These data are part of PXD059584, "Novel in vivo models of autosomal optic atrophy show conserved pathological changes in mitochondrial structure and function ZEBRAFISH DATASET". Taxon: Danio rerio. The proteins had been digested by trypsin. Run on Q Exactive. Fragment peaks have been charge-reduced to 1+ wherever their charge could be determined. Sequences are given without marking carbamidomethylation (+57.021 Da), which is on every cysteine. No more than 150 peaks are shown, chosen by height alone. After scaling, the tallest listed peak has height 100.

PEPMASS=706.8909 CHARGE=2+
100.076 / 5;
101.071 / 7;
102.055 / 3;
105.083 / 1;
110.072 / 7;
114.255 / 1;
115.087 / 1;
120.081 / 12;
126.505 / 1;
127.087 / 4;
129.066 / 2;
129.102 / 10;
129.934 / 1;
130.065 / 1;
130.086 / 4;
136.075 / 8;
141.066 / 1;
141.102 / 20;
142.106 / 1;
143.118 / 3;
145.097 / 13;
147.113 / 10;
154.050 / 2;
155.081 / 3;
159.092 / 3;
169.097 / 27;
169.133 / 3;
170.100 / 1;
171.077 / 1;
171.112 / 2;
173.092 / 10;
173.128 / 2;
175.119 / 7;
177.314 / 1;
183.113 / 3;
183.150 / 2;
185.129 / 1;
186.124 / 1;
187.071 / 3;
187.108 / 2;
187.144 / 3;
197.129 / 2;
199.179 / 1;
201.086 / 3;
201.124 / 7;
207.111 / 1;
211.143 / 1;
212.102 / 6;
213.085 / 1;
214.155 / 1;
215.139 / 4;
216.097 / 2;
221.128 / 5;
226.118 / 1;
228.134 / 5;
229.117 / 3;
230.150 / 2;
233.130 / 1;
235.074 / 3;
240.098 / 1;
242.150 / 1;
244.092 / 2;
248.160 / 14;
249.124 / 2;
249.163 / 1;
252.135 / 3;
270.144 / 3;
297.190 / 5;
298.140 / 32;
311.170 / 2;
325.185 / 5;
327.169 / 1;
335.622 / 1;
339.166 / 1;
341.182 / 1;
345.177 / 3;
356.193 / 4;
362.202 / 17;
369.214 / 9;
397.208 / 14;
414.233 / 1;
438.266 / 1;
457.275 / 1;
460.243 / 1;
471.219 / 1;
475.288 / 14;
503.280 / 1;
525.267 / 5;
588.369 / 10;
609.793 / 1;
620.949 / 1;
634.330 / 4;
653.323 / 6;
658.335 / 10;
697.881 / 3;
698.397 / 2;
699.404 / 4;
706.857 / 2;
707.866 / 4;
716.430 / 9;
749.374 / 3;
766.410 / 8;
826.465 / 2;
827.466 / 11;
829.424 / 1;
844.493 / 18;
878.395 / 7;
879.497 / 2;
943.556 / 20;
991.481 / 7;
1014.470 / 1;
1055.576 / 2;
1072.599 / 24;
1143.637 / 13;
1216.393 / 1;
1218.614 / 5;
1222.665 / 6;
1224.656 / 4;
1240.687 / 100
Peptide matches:
1. ATPAEVQQILNTK | almost certain, 99%
Mods: none
Formula: C61H105N17O21
Precursor mass error: +0.1 ppm
Share of listed intensity explained: 68%
Backbone bonds with an ion: 11 of 12
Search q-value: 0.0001
Protein match: Phosphodiesterase (pde6c, Q6P4P8)
Location: 458-470
Protein's organism: Danio rerio
Observed mass: 1411.767 Da
Residues whose order the peaks leave open: A1-T2
Ions assigned: {"101.071": "Q immonium", "102.055": "E immonium", "129.102": "y1-H2O", "130.086": "y1-NH3", "141.102": "int(PA-CO)", "142.106": "int(PA-CO) iso1", "145.097": "a2", "147.113": "y1", "155.081": "b2-H2O", "169.097": "int(PA)", "170.100": "int(PA) iso1", "173.092": "b2", "201.086": "int(AE)", "201.124": "int(EV-CO)", "216.097": "int(NT)", "228.134": "int(VQ)", "229.117": "int(EV)", "230.150": "y2-H2O", "242.150": "a3", "248.160": "y2", "249.163": "y2 iso1", "252.135": "b3-H2O", "270.144": "b3", "298.140": "int(PAE)", "341.182": "b4", "345.177": "y3-NH3", "356.193": "int(VQQ)", "362.202": "y3", "397.208": "int(PAEV)", "414.233": "y7-NH3++", "457.275": "y4-H2O", "475.288": "y4", "525.267": "int(PAEVQ)", "588.369": "y5", "653.323": "int(PAEVQQ)", "697.881": "p-H2O++", "699.404": "y6-NH3", "716.430": "y6", "827.466": "y7-NH3", "844.493": "y7", "943.556": "y8", "1055.576": "y9-NH3", "1072.599": "y9", "1143.637": "y10", "1240.687": "y11"}